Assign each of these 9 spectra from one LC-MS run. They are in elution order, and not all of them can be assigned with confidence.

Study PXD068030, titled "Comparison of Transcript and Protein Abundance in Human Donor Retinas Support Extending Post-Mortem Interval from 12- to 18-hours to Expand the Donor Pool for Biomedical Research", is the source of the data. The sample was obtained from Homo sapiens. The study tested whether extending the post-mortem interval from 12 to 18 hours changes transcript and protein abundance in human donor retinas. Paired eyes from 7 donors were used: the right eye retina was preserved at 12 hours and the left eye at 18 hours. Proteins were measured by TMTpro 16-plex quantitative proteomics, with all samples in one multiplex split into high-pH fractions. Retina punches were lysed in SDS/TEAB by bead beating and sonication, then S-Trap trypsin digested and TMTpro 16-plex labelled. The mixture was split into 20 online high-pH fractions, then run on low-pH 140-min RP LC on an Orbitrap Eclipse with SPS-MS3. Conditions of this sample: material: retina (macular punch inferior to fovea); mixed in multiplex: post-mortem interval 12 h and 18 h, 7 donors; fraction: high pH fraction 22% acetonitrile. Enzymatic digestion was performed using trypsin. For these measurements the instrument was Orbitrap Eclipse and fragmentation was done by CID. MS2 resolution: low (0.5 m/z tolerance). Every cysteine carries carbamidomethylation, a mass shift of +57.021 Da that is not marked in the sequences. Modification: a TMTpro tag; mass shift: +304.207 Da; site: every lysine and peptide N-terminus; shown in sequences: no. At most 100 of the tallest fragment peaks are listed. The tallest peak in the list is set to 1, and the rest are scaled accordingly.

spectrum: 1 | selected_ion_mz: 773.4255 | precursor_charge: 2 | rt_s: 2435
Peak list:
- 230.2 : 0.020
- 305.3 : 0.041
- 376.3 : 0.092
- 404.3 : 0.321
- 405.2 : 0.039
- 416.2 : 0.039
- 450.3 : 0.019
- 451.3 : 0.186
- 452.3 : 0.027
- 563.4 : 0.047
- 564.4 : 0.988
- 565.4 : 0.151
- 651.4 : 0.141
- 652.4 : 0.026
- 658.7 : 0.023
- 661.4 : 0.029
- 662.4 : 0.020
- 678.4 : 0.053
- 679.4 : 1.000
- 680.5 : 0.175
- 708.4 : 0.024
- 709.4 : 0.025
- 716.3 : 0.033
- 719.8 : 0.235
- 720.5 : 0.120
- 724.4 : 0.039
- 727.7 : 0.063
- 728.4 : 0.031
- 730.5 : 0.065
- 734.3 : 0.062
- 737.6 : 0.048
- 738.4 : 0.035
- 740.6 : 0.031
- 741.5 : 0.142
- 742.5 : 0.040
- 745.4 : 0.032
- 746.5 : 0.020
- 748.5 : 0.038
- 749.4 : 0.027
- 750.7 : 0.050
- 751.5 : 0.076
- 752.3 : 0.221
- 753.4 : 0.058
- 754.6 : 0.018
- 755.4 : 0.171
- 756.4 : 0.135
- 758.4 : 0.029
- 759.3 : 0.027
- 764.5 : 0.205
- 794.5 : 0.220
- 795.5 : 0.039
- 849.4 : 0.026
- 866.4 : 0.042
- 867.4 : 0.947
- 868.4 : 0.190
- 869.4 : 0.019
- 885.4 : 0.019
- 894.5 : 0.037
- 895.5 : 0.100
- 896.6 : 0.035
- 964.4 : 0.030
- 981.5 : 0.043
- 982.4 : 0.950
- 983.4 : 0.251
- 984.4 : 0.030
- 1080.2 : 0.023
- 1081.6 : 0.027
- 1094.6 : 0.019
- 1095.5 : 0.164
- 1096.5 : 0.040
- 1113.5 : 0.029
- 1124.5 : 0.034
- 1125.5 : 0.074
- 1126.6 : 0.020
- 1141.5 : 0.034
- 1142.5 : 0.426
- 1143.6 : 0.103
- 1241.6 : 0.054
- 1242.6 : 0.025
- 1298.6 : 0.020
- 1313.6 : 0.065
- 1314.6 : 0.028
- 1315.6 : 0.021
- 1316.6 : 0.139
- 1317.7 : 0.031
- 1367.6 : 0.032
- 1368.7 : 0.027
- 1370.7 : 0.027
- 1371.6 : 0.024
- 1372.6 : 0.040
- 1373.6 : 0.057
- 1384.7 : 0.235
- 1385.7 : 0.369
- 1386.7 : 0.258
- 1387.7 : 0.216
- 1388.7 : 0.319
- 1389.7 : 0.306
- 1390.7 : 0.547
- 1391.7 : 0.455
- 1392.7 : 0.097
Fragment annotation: y1 at 451.3, y2 at 564.4, y3 at 679.4, y4 at 794.5, y5 at 895.5, y7 at 1142.5, b1 at 404.3, b3 at 651.4, b4 at 752.3, b5 at 867.4, b7 at 1095.5, y3-18 at 661.4, y7-18 at 1124.5, y7-17 at 1125.5, b4-18 at 734.3, b5-18 at 849.4, a1 at 376.3, a4 at 724.4, y6 or b6 at 982.4, p-18^2 at 764.5, b1 M+1 at 405.2, y1 M+1 at 452.3, y2 M+1 at 565.4, b3 M+1 at 652.4, y3 M+1 at 680.5, b4 M+1 at 753.4, y4 M+1 at 795.5, b5 M+1 at 868.4, y5 M+1 at 896.6, b7 M+1 at 1096.5, y7-17 M+1 at 1126.6, y7 M+1 at 1143.6
Top hit: VCSTN[+0.9840]DLK
Posterior probability: 0.80
Other candidates: none
Neutral mass: 1544.836 Da

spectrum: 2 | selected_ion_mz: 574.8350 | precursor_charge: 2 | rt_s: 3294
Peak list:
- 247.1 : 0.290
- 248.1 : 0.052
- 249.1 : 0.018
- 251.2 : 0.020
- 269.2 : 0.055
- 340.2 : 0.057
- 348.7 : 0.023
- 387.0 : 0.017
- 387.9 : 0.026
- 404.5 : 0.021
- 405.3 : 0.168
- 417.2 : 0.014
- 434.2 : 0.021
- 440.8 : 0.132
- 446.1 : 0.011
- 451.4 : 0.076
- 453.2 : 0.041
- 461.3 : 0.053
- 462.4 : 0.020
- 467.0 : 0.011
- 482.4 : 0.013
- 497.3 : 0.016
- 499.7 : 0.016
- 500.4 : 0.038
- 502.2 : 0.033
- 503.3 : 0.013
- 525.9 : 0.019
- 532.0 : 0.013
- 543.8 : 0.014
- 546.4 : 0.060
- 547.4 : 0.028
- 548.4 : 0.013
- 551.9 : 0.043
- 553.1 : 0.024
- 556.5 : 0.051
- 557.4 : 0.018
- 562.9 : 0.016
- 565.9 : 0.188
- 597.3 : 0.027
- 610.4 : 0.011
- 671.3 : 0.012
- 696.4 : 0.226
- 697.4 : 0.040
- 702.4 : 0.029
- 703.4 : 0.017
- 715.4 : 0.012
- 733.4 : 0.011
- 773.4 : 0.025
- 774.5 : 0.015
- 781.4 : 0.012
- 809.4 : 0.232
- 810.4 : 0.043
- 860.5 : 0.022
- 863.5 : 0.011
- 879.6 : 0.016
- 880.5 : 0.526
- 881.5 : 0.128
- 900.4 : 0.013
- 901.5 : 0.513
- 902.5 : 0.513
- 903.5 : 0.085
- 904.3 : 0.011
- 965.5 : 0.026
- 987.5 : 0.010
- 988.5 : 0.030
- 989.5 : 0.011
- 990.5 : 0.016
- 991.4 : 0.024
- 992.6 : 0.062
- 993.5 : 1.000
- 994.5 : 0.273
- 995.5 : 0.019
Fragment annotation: y2 at 269.2, y3 at 340.2, y4 at 453.2, b1 at 434.2, b2 at 597.3, b3 at 696.4, b4 at 809.4, b5 at 880.5, b6 at 993.5, a6 at 965.5, p-18^2 at 565.9, b4 M+1 at 810.4, b5 M+1 at 881.5, b6 M+1 at 994.5
Top hit: EYVIALH
Posterior probability: 0.99
Other candidates: none
Calculated mass: 1147.6562 Da | Explained intensity: 49% | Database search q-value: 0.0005 | Taxon: Homo sapiens | Neutral mass: 1147.655 Da

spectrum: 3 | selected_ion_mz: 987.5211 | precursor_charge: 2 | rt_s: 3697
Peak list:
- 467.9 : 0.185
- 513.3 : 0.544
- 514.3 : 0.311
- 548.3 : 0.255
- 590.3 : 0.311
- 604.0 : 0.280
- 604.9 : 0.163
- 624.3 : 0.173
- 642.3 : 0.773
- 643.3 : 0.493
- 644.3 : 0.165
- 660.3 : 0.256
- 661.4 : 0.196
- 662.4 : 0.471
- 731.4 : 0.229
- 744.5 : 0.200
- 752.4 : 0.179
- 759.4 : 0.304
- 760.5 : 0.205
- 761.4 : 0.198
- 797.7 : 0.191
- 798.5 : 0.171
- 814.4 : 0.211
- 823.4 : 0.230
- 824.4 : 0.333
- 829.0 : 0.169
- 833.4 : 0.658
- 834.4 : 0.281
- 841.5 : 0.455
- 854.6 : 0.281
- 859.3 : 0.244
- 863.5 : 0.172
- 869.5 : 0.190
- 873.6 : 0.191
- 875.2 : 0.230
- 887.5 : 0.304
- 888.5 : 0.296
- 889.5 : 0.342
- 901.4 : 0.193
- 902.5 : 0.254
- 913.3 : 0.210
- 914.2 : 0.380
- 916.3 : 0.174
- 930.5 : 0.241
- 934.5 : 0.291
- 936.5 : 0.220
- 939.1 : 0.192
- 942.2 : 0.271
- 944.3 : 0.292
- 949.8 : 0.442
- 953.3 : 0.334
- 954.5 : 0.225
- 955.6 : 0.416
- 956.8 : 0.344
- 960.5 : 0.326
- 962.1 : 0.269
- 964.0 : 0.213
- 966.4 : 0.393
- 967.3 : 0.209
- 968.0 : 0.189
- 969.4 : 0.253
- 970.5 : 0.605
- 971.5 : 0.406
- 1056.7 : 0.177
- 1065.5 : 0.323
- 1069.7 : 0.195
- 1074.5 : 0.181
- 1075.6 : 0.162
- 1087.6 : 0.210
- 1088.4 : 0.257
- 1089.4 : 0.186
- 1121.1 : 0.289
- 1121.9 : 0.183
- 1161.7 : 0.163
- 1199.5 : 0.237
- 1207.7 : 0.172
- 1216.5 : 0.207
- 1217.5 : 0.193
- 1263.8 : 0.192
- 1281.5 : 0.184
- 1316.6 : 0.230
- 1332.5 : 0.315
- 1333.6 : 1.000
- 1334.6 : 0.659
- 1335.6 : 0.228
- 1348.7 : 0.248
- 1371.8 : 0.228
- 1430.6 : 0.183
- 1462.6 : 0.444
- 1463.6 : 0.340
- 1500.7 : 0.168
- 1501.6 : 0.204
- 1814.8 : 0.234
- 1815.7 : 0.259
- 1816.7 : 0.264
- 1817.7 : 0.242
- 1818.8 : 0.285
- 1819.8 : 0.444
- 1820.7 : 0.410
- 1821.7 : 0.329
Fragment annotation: y4 at 513.3, y5 at 642.3, y7 at 814.4, y8 at 901.4, y9 at 1087.6, b4 at 660.3, b5 at 759.4, b6 at 887.5, b10 at 1332.5, y5-18 at 624.3, b6-18 at 869.5, b7-17 at 1056.7, b9-18 at 1199.5
Top hit: GLANVQWSGDEPLQR
Posterior probability: 0.70
Other candidates: none
Neutral mass: 1973.028 Da

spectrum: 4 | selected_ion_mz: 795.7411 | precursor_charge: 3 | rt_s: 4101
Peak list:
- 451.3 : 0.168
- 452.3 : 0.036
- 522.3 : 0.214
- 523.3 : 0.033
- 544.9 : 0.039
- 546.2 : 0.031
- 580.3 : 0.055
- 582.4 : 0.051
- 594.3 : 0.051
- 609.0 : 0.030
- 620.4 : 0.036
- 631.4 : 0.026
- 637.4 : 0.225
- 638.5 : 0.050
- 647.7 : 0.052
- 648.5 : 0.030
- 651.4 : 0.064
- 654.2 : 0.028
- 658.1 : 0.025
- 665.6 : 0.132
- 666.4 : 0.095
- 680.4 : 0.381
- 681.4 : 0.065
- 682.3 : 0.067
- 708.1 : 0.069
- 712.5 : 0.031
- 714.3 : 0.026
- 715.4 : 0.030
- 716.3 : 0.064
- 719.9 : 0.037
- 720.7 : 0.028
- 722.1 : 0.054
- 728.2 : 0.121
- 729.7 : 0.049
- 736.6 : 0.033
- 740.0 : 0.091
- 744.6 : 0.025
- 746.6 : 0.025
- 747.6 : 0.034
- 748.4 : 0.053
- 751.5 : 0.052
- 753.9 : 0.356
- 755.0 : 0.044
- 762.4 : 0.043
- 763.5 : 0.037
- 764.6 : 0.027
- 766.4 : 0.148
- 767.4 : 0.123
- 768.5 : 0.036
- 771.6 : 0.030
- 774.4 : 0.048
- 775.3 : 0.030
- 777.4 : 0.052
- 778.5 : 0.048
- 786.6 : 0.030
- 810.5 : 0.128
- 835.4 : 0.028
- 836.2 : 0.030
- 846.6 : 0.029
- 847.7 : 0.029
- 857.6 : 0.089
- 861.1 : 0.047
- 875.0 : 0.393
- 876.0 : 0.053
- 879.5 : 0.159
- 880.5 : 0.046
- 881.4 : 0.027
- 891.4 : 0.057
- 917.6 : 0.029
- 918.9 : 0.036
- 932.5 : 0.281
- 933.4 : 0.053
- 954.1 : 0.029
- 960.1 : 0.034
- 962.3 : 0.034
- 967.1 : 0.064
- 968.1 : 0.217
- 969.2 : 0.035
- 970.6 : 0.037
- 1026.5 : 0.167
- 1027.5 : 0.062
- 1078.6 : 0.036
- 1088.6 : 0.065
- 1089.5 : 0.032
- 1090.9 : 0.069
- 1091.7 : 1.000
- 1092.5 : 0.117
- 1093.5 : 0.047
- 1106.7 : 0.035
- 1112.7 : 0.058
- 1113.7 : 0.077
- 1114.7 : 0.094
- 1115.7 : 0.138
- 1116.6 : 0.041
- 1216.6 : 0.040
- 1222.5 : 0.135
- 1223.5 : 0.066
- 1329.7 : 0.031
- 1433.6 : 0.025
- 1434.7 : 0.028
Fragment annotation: y1 at 451.3, y2 at 522.3, y3 at 637.4, y4 at 766.4, y5 at 879.5, y6 at 1026.5, b3 at 594.3, b5 at 762.4, b6 at 891.4, b9 at 1222.5, b10^2 at 680.4, b11^2 at 753.9, b12^2 at 810.5, b13^2 at 875.0, b14^2 at 932.5, b15^2 at 968.1, y1 M+1 at 452.3, y2 M+1 at 523.3, y3 M+1 at 638.5, y5 M+1 at 880.5, y6 M+1 at 1027.5, b9 M+1 at 1223.5
Top hit: GMTPAEAEMHFLEN[+0.9840]AK
Posterior probability: 0.99
Other candidates: none
Calculated mass: 2384.2001 Da | Explained intensity: 42% | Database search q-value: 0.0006 | Taxon: Homo sapiens | Neutral mass: 2384.201 Da

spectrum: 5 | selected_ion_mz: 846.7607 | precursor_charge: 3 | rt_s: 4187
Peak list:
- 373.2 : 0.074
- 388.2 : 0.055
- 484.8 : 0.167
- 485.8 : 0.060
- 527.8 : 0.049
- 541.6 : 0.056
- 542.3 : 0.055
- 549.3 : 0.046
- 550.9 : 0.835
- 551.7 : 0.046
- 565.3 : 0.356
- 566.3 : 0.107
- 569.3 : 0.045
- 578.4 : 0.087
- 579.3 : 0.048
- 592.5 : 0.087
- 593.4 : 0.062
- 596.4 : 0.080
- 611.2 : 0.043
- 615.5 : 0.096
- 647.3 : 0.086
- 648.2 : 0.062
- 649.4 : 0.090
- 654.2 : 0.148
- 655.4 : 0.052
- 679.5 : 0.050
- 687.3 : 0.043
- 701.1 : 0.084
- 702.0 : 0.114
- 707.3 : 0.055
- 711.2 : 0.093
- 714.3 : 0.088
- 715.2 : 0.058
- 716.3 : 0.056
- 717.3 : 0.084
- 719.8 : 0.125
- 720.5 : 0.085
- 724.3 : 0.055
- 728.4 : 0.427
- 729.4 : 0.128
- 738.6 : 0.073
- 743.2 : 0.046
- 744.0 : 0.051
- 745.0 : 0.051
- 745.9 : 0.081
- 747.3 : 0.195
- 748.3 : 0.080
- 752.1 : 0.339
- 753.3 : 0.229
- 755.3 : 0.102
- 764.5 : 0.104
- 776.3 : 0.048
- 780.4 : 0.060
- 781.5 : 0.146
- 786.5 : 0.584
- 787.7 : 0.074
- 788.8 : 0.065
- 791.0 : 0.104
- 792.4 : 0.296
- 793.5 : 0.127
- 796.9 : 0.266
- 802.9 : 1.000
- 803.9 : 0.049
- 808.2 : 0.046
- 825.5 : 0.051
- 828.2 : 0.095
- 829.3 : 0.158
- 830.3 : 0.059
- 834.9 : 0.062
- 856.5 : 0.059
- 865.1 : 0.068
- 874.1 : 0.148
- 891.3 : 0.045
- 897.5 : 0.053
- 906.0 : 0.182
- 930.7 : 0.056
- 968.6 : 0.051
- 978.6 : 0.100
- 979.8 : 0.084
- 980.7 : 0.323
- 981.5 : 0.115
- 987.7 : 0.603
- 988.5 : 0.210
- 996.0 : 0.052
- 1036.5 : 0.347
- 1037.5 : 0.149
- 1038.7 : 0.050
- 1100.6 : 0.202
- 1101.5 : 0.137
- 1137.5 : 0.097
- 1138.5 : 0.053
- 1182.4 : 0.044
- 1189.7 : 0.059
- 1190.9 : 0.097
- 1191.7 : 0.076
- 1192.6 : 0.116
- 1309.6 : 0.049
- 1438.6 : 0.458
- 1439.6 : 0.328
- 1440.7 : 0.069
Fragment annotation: y2 at 565.3, y3 at 728.4, y4 at 856.5, y6 at 1100.6, y6^2 at 550.9, y7^2 at 615.5, y10^2 at 752.1, y12^2 at 874.1, b3 at 679.5, b4 at 792.4, b6 at 1036.5, b7 at 1137.5, b9 at 1309.6, b10 at 1438.6, b10^2 at 719.8, b13^2 at 906.0, b14^2 at 987.7, a4 at 764.5, y3 M+1 at 729.4, b4 M+1 at 793.5, b6 M+1 at 1037.5, y6 M+1 at 1101.5, b7 M+1 at 1138.5, b10 M+1 at 1439.6
Top hit: TCLLN[+0.9840]ETGDEPFQYKN
Posterior probability: 0.98
Other candidates: none
Calculated mass: 2537.2605 Da | Explained intensity: 42% | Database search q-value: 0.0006 | Taxon: Homo sapiens | Neutral mass: 2537.260 Da

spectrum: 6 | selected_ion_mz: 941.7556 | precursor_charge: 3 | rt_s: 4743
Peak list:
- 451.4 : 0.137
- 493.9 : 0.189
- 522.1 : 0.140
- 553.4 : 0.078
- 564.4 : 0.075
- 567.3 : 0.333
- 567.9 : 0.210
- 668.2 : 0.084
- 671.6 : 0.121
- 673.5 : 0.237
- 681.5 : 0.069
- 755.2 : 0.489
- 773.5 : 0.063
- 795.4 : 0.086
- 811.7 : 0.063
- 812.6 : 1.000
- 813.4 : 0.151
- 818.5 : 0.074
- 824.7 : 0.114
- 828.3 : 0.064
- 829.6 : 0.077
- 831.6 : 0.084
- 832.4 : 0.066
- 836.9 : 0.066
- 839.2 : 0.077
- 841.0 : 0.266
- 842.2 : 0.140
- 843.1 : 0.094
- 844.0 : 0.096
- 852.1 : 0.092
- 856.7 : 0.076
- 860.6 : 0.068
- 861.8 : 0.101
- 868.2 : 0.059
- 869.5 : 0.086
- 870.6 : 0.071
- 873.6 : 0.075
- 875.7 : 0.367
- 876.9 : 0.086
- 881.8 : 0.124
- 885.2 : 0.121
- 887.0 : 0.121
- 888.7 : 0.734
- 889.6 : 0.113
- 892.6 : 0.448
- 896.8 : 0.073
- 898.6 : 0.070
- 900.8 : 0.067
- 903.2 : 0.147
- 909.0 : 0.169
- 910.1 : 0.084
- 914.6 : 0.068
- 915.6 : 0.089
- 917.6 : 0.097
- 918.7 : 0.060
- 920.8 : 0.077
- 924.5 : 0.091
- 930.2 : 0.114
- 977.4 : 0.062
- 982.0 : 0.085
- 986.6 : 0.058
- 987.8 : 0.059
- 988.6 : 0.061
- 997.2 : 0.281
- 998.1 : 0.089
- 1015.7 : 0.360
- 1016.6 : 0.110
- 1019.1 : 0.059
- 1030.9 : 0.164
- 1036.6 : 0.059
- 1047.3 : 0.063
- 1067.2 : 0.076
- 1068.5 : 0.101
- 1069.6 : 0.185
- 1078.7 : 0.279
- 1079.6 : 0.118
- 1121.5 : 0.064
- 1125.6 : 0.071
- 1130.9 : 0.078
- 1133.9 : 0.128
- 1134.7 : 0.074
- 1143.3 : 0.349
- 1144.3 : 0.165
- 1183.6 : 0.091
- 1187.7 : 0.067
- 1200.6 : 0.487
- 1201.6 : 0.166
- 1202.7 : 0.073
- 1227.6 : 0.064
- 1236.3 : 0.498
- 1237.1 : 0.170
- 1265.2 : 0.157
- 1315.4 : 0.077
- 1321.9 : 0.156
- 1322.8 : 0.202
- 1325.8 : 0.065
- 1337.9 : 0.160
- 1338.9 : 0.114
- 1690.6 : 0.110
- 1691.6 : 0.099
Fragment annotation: y6 at 668.2, y12 at 1315.4, y15 at 1690.6, b6 at 986.6, b6^2 at 493.9, b7^2 at 567.3, b9^2 at 673.5, b10^2 at 755.2, b11^2 at 812.6, b12^2 at 841.0, b15^2 at 997.2, b16^2 at 1078.7, b19^2 at 1236.3, b21^2 at 1321.9, b16-18^2 at 1069.6, b17^2 or y10 at 1143.3, b18^2 or y11 at 1200.6, y15 M+1 at 1691.6
Top hit: AHLSICFPDYDGPNTYEDAGNY
Posterior probability: 0.99
Other candidates: none
Calculated mass: 2822.2455 Da | Explained intensity: 35% | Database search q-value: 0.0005 | Taxon: Homo sapiens | Neutral mass: 2822.245 Da

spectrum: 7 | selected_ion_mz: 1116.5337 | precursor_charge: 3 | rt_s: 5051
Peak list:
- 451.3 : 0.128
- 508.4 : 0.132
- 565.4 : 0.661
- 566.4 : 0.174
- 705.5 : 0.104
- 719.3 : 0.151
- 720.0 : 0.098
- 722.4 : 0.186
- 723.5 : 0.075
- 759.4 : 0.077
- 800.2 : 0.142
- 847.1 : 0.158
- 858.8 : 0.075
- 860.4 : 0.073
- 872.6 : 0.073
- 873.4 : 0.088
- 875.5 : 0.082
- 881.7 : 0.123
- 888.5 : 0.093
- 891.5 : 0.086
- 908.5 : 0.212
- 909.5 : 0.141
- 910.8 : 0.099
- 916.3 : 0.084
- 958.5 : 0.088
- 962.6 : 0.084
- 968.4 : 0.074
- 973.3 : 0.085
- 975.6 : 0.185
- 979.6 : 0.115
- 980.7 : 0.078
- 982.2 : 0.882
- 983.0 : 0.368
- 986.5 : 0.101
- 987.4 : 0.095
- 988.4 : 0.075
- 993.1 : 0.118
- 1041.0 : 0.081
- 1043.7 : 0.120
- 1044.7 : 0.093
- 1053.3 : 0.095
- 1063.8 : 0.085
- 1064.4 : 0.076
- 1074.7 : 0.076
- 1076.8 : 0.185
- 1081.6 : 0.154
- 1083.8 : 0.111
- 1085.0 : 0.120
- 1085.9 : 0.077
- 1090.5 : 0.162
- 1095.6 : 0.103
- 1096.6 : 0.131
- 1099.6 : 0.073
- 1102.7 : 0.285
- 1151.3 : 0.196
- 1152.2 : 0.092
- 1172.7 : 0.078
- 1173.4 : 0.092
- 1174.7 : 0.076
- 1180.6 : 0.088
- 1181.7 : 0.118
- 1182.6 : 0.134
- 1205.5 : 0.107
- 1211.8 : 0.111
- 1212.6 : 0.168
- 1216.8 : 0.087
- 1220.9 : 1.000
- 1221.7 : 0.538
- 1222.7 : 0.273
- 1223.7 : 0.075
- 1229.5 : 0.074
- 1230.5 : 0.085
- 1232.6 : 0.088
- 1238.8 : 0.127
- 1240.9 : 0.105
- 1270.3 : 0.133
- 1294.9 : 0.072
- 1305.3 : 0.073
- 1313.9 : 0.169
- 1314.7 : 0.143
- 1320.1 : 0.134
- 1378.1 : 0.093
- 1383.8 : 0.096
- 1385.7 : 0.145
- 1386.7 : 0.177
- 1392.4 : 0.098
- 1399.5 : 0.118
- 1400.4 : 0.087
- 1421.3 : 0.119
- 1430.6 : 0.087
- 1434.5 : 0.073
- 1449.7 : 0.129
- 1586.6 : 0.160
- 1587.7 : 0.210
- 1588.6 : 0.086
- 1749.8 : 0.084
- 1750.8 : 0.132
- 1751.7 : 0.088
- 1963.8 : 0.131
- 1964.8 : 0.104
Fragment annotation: y1 at 451.3, y2 at 508.4, y3 at 565.4, y4 at 722.4, y5 at 908.5, y6 at 979.6, y8 at 1222.7, y9 at 1385.7, y12^2 at 881.7, y18^2 at 1181.7, b7 at 986.5, b10 at 1229.5, b13 at 1586.6, b14 at 1749.8, b14^2 at 875.5, b16^2 at 982.2, b17^2 at 1063.8, b20^2 at 1220.9, b21^2 at 1313.9, b22^2 at 1392.4, y5-17 at 891.5, y12-18^2 at 872.6, y18-18^2 at 1172.7, b7-18 at 968.4, y3 M+1 at 566.4, y4 M+1 at 723.5, y5 M+1 at 909.5, y6 M+1 at 980.7, y8 M+1 at 1223.7
Top hit: GM[+15.9949]DSGFAGGEDEIYNVYDQAWR[+0.9840]GGK
Posterior probability: 0.90
Other candidates: none
Calculated mass: 3346.5698 Da | Explained intensity: 40% | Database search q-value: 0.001 | Taxon: Homo sapiens | Neutral mass: 3346.579 Da

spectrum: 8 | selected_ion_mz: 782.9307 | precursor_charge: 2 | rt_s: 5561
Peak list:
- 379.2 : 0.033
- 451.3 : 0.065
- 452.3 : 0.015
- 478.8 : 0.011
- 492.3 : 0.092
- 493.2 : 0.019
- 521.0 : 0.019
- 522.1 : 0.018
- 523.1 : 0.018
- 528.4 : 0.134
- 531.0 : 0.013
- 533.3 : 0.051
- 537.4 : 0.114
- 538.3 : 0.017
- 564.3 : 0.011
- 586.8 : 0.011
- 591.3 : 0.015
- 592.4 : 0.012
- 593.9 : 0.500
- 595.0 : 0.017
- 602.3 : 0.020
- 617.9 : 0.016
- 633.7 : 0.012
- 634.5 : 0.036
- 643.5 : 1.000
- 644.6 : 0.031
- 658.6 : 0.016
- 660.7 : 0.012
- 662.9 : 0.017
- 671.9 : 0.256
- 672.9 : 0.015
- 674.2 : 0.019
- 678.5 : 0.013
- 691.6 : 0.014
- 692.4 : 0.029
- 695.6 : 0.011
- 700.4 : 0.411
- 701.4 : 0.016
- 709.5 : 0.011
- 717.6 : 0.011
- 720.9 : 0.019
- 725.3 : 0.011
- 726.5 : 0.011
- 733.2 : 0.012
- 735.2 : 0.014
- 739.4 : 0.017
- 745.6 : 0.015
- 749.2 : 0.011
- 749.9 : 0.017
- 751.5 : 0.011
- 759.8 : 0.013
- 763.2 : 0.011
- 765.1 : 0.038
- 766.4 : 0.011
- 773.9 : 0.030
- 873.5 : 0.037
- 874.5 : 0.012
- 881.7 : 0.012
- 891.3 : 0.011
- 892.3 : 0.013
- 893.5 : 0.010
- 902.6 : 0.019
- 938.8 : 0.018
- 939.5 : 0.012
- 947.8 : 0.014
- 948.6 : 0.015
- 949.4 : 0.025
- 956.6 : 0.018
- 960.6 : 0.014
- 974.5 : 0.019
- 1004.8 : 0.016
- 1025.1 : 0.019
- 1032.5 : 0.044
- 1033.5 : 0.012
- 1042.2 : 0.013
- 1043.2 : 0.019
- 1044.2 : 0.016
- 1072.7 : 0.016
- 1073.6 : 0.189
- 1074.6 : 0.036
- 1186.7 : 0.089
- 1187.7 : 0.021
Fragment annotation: y4 at 379.2, y5 at 492.3, y7 at 692.4, y11 at 1032.5, b2 at 533.3, b6 at 873.5, b8 at 1073.6, b9 at 1186.7, p-18^2 at 773.9, y5 M+1 at 493.2, b6 M+1 at 874.5, y11 M+1 at 1033.5, b8 M+1 at 1074.6, b9 M+1 at 1187.7
Top hit: DIPDGATVLVGGF
Posterior probability: 0.90
Other candidates: none
Calculated mass: 1563.8469 Da | Explained intensity: 17% | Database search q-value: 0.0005 | Taxon: Homo sapiens | Neutral mass: 1563.847 Da

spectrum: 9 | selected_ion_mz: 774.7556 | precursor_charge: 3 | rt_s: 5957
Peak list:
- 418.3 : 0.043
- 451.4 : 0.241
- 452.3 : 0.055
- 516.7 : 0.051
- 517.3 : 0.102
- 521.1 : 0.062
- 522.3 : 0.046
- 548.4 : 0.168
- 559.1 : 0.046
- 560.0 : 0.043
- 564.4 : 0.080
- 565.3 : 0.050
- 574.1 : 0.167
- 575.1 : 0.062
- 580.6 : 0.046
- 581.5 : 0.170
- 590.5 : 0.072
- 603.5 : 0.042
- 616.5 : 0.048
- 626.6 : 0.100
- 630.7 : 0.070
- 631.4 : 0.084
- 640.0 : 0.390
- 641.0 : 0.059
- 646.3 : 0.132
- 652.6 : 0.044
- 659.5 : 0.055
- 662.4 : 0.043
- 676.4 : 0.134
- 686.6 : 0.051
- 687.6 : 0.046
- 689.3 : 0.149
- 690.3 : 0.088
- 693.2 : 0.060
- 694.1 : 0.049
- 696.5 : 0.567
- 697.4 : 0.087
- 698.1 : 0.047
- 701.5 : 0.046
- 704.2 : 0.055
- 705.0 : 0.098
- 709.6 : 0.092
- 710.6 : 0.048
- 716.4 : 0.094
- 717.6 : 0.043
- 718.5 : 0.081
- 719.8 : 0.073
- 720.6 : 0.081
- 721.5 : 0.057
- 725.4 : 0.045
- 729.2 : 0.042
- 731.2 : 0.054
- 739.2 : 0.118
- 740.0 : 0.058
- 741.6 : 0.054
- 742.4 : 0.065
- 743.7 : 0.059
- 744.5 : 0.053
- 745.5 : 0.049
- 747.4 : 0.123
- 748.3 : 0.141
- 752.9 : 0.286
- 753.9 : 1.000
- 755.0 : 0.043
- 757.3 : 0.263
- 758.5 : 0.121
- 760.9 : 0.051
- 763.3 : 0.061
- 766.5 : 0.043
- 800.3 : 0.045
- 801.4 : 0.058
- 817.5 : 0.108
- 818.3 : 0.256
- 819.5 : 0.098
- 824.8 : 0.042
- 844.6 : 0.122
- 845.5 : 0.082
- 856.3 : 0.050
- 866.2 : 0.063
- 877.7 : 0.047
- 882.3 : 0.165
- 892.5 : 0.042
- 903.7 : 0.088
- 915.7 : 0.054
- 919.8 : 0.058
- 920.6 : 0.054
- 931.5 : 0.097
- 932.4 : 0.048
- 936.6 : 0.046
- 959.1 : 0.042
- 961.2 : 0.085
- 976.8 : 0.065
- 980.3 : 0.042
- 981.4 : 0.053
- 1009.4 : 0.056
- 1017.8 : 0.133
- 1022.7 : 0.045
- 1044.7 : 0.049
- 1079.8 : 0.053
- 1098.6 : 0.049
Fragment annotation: y5 at 574.1, y6 at 689.3, y7 at 818.3, y8 at 931.5, b1 at 418.3, b3 at 646.3, b5 at 892.5, b9^2 at 640.0, b10^2 at 696.5, b11^2 at 752.9, b12^2 at 817.5, b15^2 at 961.2, b16^2 at 1017.8, y7-18 at 800.3, b2 or y4 at 517.3, b14^2 or y16^2 at 903.7, y5 M+1 at 575.1, y6 M+1 at 690.3, y7 M+1 at 819.5, y8 M+1 at 932.4
Top hit: IVEVFGTEVLLEN[+0.9840]GDINR
Posterior probability: 0.85
Other candidates: none
Calculated mass: 2321.2439 Da | Explained intensity: 31% | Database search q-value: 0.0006 | Taxon: Homo sapiens | Neutral mass: 2321.245 Da